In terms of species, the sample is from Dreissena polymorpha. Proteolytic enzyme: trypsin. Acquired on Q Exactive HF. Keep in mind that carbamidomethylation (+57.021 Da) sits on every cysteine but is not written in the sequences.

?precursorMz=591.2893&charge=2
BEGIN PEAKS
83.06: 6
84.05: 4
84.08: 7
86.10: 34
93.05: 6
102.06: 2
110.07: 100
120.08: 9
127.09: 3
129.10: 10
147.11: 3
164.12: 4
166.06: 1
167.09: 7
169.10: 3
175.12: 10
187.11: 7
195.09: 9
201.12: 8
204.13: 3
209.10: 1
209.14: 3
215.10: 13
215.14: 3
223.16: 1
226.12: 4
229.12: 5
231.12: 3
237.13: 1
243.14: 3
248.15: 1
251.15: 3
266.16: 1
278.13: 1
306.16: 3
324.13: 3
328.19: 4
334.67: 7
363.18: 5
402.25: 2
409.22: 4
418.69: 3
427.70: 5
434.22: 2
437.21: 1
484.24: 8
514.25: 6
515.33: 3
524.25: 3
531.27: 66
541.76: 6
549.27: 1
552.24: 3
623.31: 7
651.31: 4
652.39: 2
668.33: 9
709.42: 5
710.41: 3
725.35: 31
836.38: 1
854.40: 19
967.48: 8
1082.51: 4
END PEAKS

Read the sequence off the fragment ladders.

The precursor, m/z 591.2893 with charge state 2+, has neutral mass 1180.564 Da.

The y series goes from the C-terminus, and its starting value is water plus a proton (19.018):
y1 175.12: +156.10 = R
y2 306.16: +131.04 = M
y3 434.22: +128.06 = Q
y4 531.27: +97.05 = P
y5 668.33: +137.06 = H
y6 725.35: +57.02 = G
y7 854.40: +129.05 = E
y8 967.48: +113.08 = L/I
y9 1082.51: +115.03 = D
Delta mass, final y ion to intact peptide (MH+): 99.06 = V

The b ions, taken from the N-terminus, build up from a proton (1.007):
b2 215.10: +214.09 = tentatively D + V, order unknown
b3 328.19: +113.09 = L/I
b? 651.31: +323.12 = tentatively H + W, order unknown

VDLEGHPQMR matches; calculated mass 1180.566 Da. The steps do not tell L from I, so the letters chosen there are not shown by the ladders.

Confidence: secure, 99%
Fragment matches: 110.07 is immonium H, 531.27 is y4, 86.10 is immonium L/I, 725.35 is y6, 854.40 is y7, 215.10 is b2, 175.12 is y1, 668.33 is y5, 195.09 is internal GH, 201.12 is internal DL-CO, 484.24 is y8^2, 967.48 is y8, 187.11 is a2, 623.31 is a6, 167.09 is internal GH-CO, 334.67 is y5^2, 541.76 is y9^2, 363.18 is y6^2, 427.70 is y7^2, 229.12 is internal DL, 651.31 is b6, 1082.51 is y9, 226.12 is internal PQ, 84.05 is immonium E-H2O, 328.19 is b3, 243.14 is internal LE, 324.13 is internal EGH, 418.69 is y7-H2O^2, 215.14 is internal LE-CO, 306.16 is y2, 434.22 is y3, 102.06 is immonium E, 437.21 is internal LEGH, 836.38 is y7-H2O